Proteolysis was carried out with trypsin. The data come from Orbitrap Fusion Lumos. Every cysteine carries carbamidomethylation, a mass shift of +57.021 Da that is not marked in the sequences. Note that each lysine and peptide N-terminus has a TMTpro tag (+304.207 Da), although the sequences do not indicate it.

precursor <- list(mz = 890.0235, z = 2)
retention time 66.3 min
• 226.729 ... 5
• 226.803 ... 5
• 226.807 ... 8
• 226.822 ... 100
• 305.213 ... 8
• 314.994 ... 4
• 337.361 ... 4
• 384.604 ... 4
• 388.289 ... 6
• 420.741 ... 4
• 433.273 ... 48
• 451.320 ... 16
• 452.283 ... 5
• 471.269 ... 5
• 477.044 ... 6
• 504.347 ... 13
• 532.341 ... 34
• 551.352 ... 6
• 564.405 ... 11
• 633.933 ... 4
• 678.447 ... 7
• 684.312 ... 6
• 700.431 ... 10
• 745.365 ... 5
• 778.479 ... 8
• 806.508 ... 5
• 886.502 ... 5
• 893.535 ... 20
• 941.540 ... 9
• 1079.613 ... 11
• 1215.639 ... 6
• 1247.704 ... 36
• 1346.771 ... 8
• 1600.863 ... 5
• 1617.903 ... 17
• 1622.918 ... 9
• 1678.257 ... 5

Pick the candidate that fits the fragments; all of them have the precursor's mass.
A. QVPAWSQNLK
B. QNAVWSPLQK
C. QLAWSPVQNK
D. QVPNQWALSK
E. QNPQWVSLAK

The peptide is QVPAWSQNLK (A).

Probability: 0.99
Peak identities: 305.213 tag ion, 433.273 b1, 451.320 y1, 504.347 a2, 532.341 b2, 564.405 y2, 678.447 y3, 684.312 internal PAWSQN, 700.431 b4, 806.508 y4, 886.502 b5, 893.535 y5, 1079.613 y6, 1215.639 b8, 1247.704 y8, 1346.771 y9